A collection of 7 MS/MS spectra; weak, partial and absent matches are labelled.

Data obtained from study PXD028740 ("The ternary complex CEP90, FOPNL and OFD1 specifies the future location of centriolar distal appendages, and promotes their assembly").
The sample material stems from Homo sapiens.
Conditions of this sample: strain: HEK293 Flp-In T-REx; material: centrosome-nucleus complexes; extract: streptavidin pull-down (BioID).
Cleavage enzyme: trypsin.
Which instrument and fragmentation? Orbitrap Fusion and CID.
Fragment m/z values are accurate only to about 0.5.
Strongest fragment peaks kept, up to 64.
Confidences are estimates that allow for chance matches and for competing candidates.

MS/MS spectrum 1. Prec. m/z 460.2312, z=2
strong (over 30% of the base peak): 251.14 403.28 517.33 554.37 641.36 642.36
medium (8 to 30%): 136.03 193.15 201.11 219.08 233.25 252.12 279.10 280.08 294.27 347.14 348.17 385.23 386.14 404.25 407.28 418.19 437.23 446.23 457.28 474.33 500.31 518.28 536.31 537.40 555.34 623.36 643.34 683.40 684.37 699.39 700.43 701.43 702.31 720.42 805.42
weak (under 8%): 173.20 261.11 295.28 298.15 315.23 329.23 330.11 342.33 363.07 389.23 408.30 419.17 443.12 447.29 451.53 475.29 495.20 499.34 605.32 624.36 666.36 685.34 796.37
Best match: MSQVAPSLS
Match confidence: 0.99
Fragment ions: {"b5": 517.33, "y4": 403.28, "b7-H2O or y7-H2O": 683.40, "b4": 446.23, "y7 or b7": 701.43, "b3": 347.14, "y4-H2O": 385.23, "y5": 474.33, "b2 or y2": 219.08, "b5-NH3": 500.31, "b2-H2O": 201.11, "y4 13C": 404.25, "b4 13C": 447.29, "b5-H2O": 499.34, "b3-NH3": 330.11, "b8-H2O": 796.37, "b3-H2O": 329.23}

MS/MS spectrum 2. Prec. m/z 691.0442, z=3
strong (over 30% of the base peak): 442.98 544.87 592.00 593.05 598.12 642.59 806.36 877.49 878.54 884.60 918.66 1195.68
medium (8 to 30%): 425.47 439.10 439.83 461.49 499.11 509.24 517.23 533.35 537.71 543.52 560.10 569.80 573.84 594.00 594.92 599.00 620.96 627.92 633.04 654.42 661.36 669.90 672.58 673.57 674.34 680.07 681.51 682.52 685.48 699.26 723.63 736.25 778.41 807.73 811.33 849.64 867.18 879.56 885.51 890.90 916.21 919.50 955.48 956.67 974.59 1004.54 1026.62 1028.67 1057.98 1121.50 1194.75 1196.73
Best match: KREEAAAVPAAAPDDLALLK and a sodium ion in place of a proton (+21.982 Da), position not fixed by the fragments
Match confidence: 0.90
Fragment ions: {"y12++": 598.12, "b8": 877.49, "y8": 884.60, "y8++": 442.98, "b7": 778.41, "y6-H2O": 654.42, "y8 13C": 885.51, "y12": 1194.75, "y10": 1026.62, "y6": 672.58, "b9": 974.59, "y9": 955.48}

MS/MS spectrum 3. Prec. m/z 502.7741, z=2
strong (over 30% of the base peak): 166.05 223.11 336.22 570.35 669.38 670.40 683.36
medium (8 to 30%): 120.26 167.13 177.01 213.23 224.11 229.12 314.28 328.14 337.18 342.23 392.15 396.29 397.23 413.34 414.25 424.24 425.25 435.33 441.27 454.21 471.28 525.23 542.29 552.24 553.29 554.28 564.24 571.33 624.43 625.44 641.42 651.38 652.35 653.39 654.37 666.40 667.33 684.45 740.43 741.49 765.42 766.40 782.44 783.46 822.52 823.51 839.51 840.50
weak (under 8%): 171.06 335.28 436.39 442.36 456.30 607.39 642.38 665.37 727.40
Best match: VGGNIEVLGF
Match confidence: 0.99
Fragment ions: {"y2": 223.11, "y1": 166.05, "b7": 669.38, "b6": 570.35, "b7 13C": 670.40, "y3": 336.22, "b7-NH3": 652.35, "b5": 441.27, "b6-NH3": 553.29, "b8": 782.44, "b8-NH3": 765.42, "b9": 839.51, "b6 13C": 571.33, "b5-NH3": 424.24, "y5": 564.24, "b9 13C": 840.50, "b7-H2O": 651.38, "b4": 328.14, "b6-H2O": 552.24, "y4": 435.33, "b5 13C": 442.36}

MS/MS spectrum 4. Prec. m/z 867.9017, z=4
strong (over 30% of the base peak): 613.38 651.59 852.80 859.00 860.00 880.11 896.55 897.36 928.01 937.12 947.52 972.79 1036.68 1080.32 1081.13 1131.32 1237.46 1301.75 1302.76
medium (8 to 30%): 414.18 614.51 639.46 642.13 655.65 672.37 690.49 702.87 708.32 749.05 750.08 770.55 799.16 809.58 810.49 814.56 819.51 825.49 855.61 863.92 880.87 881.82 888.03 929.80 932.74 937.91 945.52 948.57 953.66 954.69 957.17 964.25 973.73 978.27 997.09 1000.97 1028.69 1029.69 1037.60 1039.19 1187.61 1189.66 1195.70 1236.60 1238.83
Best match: KADVQAPVSPSETSQANPYSEGQFLDEHHSVN
Match confidence: 0.90
Fragment ions: {"y15++": 880.11, "b6": 613.38, "b9": 896.55, "y17++": 972.79, "y16++": 937.12, "y18++": 1036.68, "b8": 809.58, "b6 13C": 614.51, "y22++": 1238.83, "b16++": 799.16, "y11++": 642.13, "y13++": 750.08, "b4": 414.18}

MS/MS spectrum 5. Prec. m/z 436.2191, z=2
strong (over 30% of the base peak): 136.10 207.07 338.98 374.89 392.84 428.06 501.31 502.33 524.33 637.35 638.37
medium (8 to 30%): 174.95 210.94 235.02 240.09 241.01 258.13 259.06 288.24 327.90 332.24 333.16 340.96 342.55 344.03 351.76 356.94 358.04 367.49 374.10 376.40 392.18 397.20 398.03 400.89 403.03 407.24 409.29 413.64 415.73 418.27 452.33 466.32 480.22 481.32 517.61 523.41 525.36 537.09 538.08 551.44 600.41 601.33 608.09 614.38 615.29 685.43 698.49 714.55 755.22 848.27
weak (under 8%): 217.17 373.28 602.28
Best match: EGALGWAPA
Match confidence: 0.50
Fragment ions: {"y5": 501.31, "y6 or b6": 614.38, "b3 or y3": 258.13, "b3-H2O or y3-H2O": 240.09, "y7 or b7": 685.43}

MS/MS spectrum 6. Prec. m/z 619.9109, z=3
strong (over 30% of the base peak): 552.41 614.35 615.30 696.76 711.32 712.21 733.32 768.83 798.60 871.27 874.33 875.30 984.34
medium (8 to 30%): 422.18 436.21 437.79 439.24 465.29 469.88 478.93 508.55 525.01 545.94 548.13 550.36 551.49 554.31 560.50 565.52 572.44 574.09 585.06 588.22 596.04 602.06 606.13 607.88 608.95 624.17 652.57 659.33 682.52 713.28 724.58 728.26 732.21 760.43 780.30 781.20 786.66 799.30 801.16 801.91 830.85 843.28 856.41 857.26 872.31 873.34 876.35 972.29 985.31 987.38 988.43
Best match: WHQDSGC(cam)LYSC(cam)SDDK
Match confidence: 0.99
Fragment ions: {"y6 or b6": 711.32, "y7": 874.33, "b13++": 798.60, "b7": 871.27, "y7 13C": 875.30, "b8": 984.34, "b8 13C": 985.31, "b7 13C": 872.31, "b7++": 436.21, "y5": 624.17, "y8": 987.38, "y7++": 437.79, "b14++": 856.41}

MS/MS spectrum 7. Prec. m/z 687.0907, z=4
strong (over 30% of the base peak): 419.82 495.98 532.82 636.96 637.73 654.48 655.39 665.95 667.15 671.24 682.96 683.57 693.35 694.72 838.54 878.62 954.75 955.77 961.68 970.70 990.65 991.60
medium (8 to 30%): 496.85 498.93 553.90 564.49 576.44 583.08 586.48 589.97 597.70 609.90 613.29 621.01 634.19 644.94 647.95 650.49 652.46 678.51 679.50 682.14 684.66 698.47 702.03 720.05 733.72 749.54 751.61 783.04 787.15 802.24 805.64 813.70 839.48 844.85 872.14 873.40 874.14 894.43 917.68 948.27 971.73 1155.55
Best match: KQKPQEVPQEN(deam)GM(ox)EDPSISFSKPK
Match confidence: 0.40
Alternatives: KQKPQEVPQ(deam)ENGM(ox)EDPSISFSKPK (confidence 0.35)
These differ only in where the modification sits.
Fragment ions for the leading candidate: {"y17++": 954.75, "b15++": 878.62, "y9++": 495.98, "y17+++": 636.96, "y6": 693.35, "b17++": 970.70, "b11++": 654.48, "y9": 990.65, "b7++": 419.82, "b7": 838.54, "y9 13C": 991.60, "y23+++": 873.40, "y13++": 720.05, "b7 13C": 839.48}